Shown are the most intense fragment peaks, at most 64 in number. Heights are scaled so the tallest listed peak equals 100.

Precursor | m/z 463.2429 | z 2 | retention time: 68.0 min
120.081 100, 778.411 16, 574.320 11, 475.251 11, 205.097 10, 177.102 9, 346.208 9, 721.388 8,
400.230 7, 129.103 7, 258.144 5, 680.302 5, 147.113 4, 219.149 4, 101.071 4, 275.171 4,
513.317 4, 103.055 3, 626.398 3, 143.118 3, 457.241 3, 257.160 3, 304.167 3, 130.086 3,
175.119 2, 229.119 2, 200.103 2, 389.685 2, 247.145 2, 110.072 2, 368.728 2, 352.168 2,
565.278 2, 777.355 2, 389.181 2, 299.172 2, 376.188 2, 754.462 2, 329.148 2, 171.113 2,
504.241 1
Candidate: FGFVEAQK
P(correct): 99%
Mods: none; Elemental formula: C44H64N10O12; Calculated monoisotopic mass: 924.4705 Da; Observed mass: 924.471 Da; Order taken from the database: none
Peak assignments: 147.11 -> y1 | 275.17 -> y2 | 346.21 -> y3 | 475.25 -> y4 | 574.32 -> y5 | 721.39 -> y6 | 778.41 -> y7 | 205.10 -> b2 | 352.17 -> b3 | 129.10 -> y1-H2O | 130.09 -> y1-NH3 | 257.16 -> y2-H2O | 258.14 -> y2-NH3 | 457.24 -> y4-H2O | 177.10 -> a2 | 200.10 -> int(AQ) | 219.15 -> int(FV-CO) | 229.12 -> int(VE) | 247.15 -> int(FV) | 304.17 -> int(GFV) | 329.15 -> int(EAQ) | 376.19 -> int(FVE) | 101.07 -> immonium Q | 120.08 -> immonium F

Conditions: Enzymatic digestion was performed using trypsin. Which instrument? Q Exactive.